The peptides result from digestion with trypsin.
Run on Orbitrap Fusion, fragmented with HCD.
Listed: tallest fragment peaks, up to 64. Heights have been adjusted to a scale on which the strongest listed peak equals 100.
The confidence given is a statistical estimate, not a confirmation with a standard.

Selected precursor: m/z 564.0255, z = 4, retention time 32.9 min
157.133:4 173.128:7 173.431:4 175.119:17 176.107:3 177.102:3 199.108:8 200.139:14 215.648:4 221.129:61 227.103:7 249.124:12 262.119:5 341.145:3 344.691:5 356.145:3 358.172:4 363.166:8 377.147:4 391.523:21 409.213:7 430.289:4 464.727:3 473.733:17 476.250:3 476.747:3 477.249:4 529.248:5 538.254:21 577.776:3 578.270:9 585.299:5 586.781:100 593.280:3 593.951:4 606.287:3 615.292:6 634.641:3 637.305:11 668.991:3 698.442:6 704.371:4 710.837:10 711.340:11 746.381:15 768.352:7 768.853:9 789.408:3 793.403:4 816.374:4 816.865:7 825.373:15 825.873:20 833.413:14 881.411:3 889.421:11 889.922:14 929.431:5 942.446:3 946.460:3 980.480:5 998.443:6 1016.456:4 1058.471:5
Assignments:
mz,ion
175.119,y1 +R
430.289,y3 +VR
215.648,y3^2+
344.691,y5^2+ +EE
409.213,y6^2+ +E
946.460,y7 +E
473.733,y7^2+
538.254,y8^2+ +E
586.781,y9^2+ +P
391.523,y9^3+
637.305,y10^2+ +T
710.837,y11^2+ +F
768.352,y12^2+ +D
825.373,y13^2+ +N
889.421,y14^2+ +K
593.280,y14^3+
668.991,y16^3+ +NI
249.124,b2 +TF
363.166,b3 +N
476.250,b4 +I
833.413,b7 +KND
980.480,b8 +F
929.431,y7-NH3
464.727,y7-H2O^2+
1058.471,y8-NH3
529.248,y8-H2O^2+
577.776,y9-H2O^2+
578.270,y9-NH3^2+
816.865,y13-NH3^2+
221.129,a2
199.108,internal-TP
227.103,internal-PE
262.119,internal-FN
356.145,internal-PEE
358.172,internal-KND
377.147,internal-NDF
711.340,y11^2+ M+1
768.853,y12^2+ M+1
825.873,y13^2+ M+1
889.922,y14^2+ M+1
Possible peptides: {"TFNIKNDFTPEEEEEVRR": "very high, 99%"}
PTMs: none; Chemical formula: C97H149N27O35; Monoisotopic mass: 2252.0709 Da; Mass error: +0.9 ppm; Explained intensity: 80%; Bond coverage: 14 of 17; Measured neutral mass: 2252.073 Da; Stretches of unproven order: T1-F2, V16-R17